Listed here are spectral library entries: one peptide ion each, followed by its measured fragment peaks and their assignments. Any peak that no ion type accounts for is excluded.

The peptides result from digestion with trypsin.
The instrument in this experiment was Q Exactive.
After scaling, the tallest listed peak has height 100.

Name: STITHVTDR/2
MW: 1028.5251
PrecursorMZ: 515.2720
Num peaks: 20
110.071 32 imm. H
158.093 3 y1-NH3
161.092 16 a2
171.076 9 b2-H2O
175.120 56 y1
187.145 15 int(TI-CO)
189.087 19 b2
209.140 11 int(HV-CO)
215.140 6 int(TI)
237.135 10 int(HV)
239.115 21 int(TH)
273.119 3 y2-NH3
284.161 12 b3-H2O
290.147 4 y2
338.183 12 int(THV)
391.196 28 y3
490.262 56 y4
627.324 87 y5
728.371 100 y6
841.447 15 y7
Probability correct: 99%

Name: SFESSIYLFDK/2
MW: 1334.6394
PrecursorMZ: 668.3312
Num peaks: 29
102.056 6 imm. E
120.082 35 imm. F
129.103 11 y1-H2O
130.087 4 y1-NH3
136.076 11 imm. Y
147.113 9 y1
173.129 3 int(SI-CO)
201.123 3 int(SI)
207.113 100 a2
235.108 16 b2
249.124 3 int(FE-CO)
249.160 5 int(IY-CO)
262.141 12 y2
263.102 2 int(FD)
270.145 5 int(SSI-H2O)
277.120 2 int(FE)
277.155 8 int(IY)
286.104 3 int(ESS-H2O)
288.156 4 int(SSI)
304.113 1 int(ESS)
364.149 1 b3
364.188 3 int(SIY)
409.209 16 y3
451.219 1 int(SSIY)
522.296 11 y4
685.356 9 y5
885.476 2 y7
972.502 3 y8
1101.546 3 y9
Probability correct: 99%

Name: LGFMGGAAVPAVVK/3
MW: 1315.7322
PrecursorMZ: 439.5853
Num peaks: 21
104.053 3 imm. M
120.081 63 imm. F
129.102 23 y1-H2O
130.086 16 y1-NH3
141.102 19 int(PA-CO)
143.118 13 a2
147.113 28 y1
169.097 88 int(PA)
169.133 3 int(VP-CO)
171.113 8 b2
197.128 5 int(VP)
246.182 28 y2
257.126 4 int(GGAA)
268.166 94 int(AVP)
317.128 4 int(MGGA)
318.182 4 b3
345.250 9 y3
367.234 24 int(VPAV)
416.286 7 y4
513.341 100 y5
612.405 4 y6
Probability correct: 99%

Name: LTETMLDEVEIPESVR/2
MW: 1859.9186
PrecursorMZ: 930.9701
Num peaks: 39
102.055 7 imm. E
104.053 6 imm. M
158.092 3 y1-NH3
175.120 19 y1
187.145 11 a2
197.129 21 b2-H2O
201.123 6 int(LD-CO)
203.103 7 int(TE-CO)
205.100 7 int(TM-CO)
213.087 15 int(TE-H2O)
215.139 19 b2
217.138 3 int(ML-CO)
227.103 7 int(PE)
229.119 5 int(LD)
231.098 14 int(TE)
233.096 8 int(TM)
245.076 3 int(DE)
245.131 3 int(ML)
296.125 3 int(PES-H2O)
314.136 22 int(PES)
326.173 13 b3-H2O
332.145 12 int(TET)
358.160 4 int(LDE)
361.220 19 y3
427.219 12 b4-H2O
445.231 10 b4
558.264 4 b5-H2O
570.291 19 y5-NH3
576.270 3 b5
587.316 100 y5
700.400 32 y6
829.444 46 y7
928.513 31 y8
1039.546 6 y9-H2O
1057.556 33 y9
1172.586 78 y10
1285.664 73 y11
1416.698 14 y12
1517.744 3 y13
Probability correct: 99%